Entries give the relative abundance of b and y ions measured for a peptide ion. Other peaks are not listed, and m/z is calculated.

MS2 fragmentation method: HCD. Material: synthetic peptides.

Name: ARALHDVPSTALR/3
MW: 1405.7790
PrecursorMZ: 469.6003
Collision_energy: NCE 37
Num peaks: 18
175.119 16 y1
228.146 2 b2
275.166 46 b5²⁺
288.203 2 y2
299.183 4 b3
322.690 10 y6²⁺
332.680 100 b6²⁺
359.240 2 y3
382.214 2 b7²⁺
412.267 27 b4
460.288 13 y4
547.320 31 y5
549.326 9 b5
644.373 80 y6
664.353 50 b6
743.441 6 y7
763.421 5 b7
858.468 3 y8

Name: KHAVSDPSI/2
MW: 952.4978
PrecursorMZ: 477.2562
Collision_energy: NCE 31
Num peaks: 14
110.071 11 imm. H
132.102 42 y1
219.134 26 y2
266.161 22 b2
316.187 59 y3
319.666 9 b6²⁺
337.198 11 b3
368.193 23 b7²⁺
411.709 14 b8²⁺
431.214 7 y4
436.267 22 b4
523.299 14 b5
638.326 100 b6
822.410 35 b8

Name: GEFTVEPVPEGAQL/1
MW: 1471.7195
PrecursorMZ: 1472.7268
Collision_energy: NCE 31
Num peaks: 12
260.160 5 y2
334.140 3 b3
388.219 3 y4
435.187 9 b4
534.256 9 b5
614.314 100 y6
663.298 8 b6
713.383 2 y7
760.351 6 b7
810.436 20 y8
859.420 7 b8
939.478 3 y9

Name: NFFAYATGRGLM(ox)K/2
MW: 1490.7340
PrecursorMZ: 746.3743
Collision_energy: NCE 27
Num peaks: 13
262.119 71 b2
294.148 14 y2
409.187 86 b3
480.224 43 b4
615.819 86 y11²⁺
677.376 29 y6
689.353 14 y12²⁺
778.424 43 y7
849.461 86 y8
1012.524 100 y9
1083.562 86 y10
1198.600 14 b11
1230.630 57 y11

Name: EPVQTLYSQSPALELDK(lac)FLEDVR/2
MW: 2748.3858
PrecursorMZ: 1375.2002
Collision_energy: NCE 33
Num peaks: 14
175.119 25 y1
274.187 100 y2
389.214 18 y3
518.257 11 y4
631.341 19 y5
668.361 10 b6
778.409 12 y6
978.525 42 y7
1093.552 21 y8
1206.636 22 y9
1335.679 17 y10
1616.853 62 y13
1703.885 22 y14
1918.976 12 y16